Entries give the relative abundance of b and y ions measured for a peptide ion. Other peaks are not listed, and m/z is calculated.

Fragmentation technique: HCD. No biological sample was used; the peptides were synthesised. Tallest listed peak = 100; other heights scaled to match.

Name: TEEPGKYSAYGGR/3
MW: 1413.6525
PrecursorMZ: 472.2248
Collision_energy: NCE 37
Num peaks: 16
175.12 15 y1
226.62 2 y4^2+
231.10 65 b2
232.14 4 y2
289.16 36 y3
360.14 4 b3
451.23 9 y8^2+
452.23 42 y4
479.74 7 y9^2+
523.26 34 y5
528.27 19 y10^2+
610.29 100 y6
773.36 97 y7
901.45 9 y8
958.47 29 y9
1055.53 4 y10

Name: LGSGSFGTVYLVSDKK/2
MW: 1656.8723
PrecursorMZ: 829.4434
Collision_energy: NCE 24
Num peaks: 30
147.11 20 y1
171.11 14 b2
258.14 12 b3
275.21 68 y2
315.17 8 b4
390.23 9 y3
402.20 15 b5
477.27 100 y4
549.27 13 b6
576.34 41 y5
628.85 6 y11^2+
672.36 11 y12^2+
689.42 29 y6
700.87 32 y13^2+
707.34 13 b8
744.39 71 y14^2+
772.90 50 y15^2+
806.40 16 b9
852.48 79 y7
951.55 32 y8
969.47 7 b10
1052.60 28 y9
1082.55 11 b11
1109.62 100 y10
1181.62 15 b12
1256.69 58 y11
1343.72 21 y12
1383.68 20 b14
1400.74 12 y13
1511.77 6 b15

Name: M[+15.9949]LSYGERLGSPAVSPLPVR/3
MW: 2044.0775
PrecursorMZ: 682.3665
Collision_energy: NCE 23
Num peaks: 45
175.12 1 y1
186.12 1 y3^2+
261.13 30 b2
291.19 9 y5^2+
334.71 8 y6^2+
348.16 9 b3
371.24 4 y3
384.24 1 y7^2+
427.20 1 b7^2+
468.29 31 y9^2+
483.74 2 b8^2+
484.32 2 y4
511.22 1 b4
511.80 3 y10^2+
512.25 2 b9^2+
555.77 10 b10^2+
568.24 1 b5
581.38 38 y5
596.86 1 y12^2+
604.29 2 b11^2+
639.81 25 b12^2+
668.41 39 y6
674.91 3 y13^2+
689.35 20 b13^2+
697.29 1 b6
732.86 15 b14^2+
739.43 3 y14^2+
767.48 14 y7
767.94 30 y15^2+
837.93 1 b16^2+
838.51 4 y8
849.47 41 y16^2+
853.39 1 b7
892.99 100 y17^2+
935.57 9 y9
949.53 7 y18^2+
966.47 2 b8
1022.60 1 y10
1023.49 3 b9
1079.62 2 y11
1110.52 17 b10
1192.70 1 y12
1278.61 3 b12
1377.68 3 b13
1464.72 2 b14

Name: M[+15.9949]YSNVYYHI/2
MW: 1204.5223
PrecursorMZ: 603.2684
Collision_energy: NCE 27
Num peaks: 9
269.16 59 y2
311.11 38 b2
432.22 30 y3
595.29 55 y4
611.25 11 b5
694.36 13 y5
808.40 30 y6
895.43 100 y7
1058.49 20 y8

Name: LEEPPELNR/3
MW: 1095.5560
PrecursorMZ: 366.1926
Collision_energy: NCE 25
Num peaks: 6
175.12 50 y1
243.13 67 b2
363.20 41 y6^2+
427.72 33 y7^2+
492.24 100 y8^2+
725.39 65 y6

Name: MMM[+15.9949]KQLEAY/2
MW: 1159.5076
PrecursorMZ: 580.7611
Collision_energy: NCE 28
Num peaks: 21
182.08 100 y1
253.12 67 y2
263.09 19 b2
333.64 3 b5^2+
382.16 3 y3
390.18 6 b6^2+
410.12 15 b3
449.72 3 y7^2+
454.71 13 b7^2+
490.22 8 b8^2+
495.24 1 y4
515.24 8 y8^2+
538.22 6 b4
623.30 2 y5
666.28 15 b5
751.40 14 y6
779.36 14 b6
898.43 22 y7
908.40 21 b7
979.44 11 b8
1029.47 8 y8

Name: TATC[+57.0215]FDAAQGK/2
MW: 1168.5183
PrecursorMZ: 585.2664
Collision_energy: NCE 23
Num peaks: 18
147.11 2 y1
173.09 28 b2
204.13 12 y2
274.14 12 b3
332.19 5 y3
403.23 6 y4
434.17 4 b4
448.70 7 y8^2+
474.27 5 y5
499.22 100 y9^2+
534.74 7 y10^2+
589.29 17 y6
696.27 2 b6
736.36 28 y7
838.34 1 b8
896.39 26 y8
966.40 2 b9
997.44 30 y9

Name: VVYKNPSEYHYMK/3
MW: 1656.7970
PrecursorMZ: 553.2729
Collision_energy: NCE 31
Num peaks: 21
147.11 71 y1
199.14 41 b2
278.15 12 y2
289.64 3 y4^2+
371.17 11 y5^2+
441.22 20 y3
527.74 20 y8^2+
578.28 21 y4
584.76 18 y9^2+
604.35 12 b5
609.30 4 b10^2+
648.81 46 y10^2+
701.40 9 b6
730.34 68 y11^2+
741.34 25 y5
779.87 27 y12^2+
870.38 21 y6
917.47 3 b8
957.41 15 y7
1054.47 100 y8
1168.51 62 y9

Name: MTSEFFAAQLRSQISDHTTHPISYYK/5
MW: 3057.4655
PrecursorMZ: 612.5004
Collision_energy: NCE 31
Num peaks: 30
147.11 38 y1
233.10 45 b2
310.18 24 y2
320.13 4 b3
385.71 35 y6^2+
416.21 3 y10^3+
449.17 5 b4
454.24 9 y7^2+
473.24 8 y3
555.28 9 y9^2+
560.27 20 y4
623.81 23 y10^2+
644.99 8 y16^3+
673.36 12 y5
681.33 14 y11^2+
682.68 22 y17^3+
724.84 12 y12^2+
725.37 26 y18^3+
749.05 47 y19^3+
770.41 47 y6
772.73 100 y20^3+
781.39 9 y13^2+
821.75 66 y21^3+
870.77 47 y22^3+
907.47 10 y7
913.79 10 y23^3+
942.80 7 y24^3+
1008.51 8 y8
1023.52 14 y17^2+
1109.56 7 y9

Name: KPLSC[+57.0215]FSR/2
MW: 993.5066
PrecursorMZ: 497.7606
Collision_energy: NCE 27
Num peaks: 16
175.12 3 y1
226.15 8 b2
262.15 1 y2
285.13 1 y4^2+
339.24 5 b3
385.19 1 y6^2+
409.22 2 y3
426.27 2 b4
433.71 68 y7^2+
569.25 6 y4
586.30 1 b5
656.28 32 y5
733.37 1 b6
769.37 32 y6
820.40 2 b7
866.42 100 y7